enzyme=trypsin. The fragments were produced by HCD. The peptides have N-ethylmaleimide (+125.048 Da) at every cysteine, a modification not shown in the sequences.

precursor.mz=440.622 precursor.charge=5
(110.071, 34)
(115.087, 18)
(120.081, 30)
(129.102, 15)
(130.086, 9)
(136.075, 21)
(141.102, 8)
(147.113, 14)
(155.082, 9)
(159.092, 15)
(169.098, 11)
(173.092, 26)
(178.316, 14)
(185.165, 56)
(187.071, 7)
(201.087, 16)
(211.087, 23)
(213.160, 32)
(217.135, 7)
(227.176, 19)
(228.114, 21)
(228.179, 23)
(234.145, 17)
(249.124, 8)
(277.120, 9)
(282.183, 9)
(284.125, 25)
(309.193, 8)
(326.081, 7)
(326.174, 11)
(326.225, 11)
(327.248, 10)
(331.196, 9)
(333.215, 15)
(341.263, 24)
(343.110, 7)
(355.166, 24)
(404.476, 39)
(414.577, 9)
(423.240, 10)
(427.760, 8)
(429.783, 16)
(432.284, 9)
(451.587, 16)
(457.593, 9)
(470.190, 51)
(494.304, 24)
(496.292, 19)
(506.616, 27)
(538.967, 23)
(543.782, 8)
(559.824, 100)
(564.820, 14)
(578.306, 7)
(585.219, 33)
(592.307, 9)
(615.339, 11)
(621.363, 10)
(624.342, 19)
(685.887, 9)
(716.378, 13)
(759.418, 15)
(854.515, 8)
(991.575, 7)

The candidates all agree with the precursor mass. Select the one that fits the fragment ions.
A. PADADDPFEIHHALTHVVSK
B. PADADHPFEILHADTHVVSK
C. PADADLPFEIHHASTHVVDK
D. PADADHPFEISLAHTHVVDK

The answer is PADADDPFEIHHALTHVVSK, option A. b and y ions with a match: 22 for A, 8 for B, 5 for C and 5 for D.

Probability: 99%
Labelled peaks: y1 at 147.11; y2 at 234.15; y3 at 333.22; y4 at 432.28; y8 at 854.52; y8²⁺ at 427.76; y9 at 991.58; y9²⁺ at 496.29; y9³⁺ at 331.20; y10²⁺ at 564.82; y11²⁺ at 621.36; y11³⁺ at 414.58; y12²⁺ at 685.89; y12³⁺ at 457.59; y13²⁺ at 759.42; y13³⁺ at 506.62; y14³⁺ at 538.97; b2 at 169.10; b3 at 284.13; b4 at 355.17; b5 at 470.19; b6 at 585.22; y1-H2O at 129.10; y1-NH3 at 130.09; a2 at 141.10; HALT internal at 423.24; H immonium at 110.07; F immonium at 120.08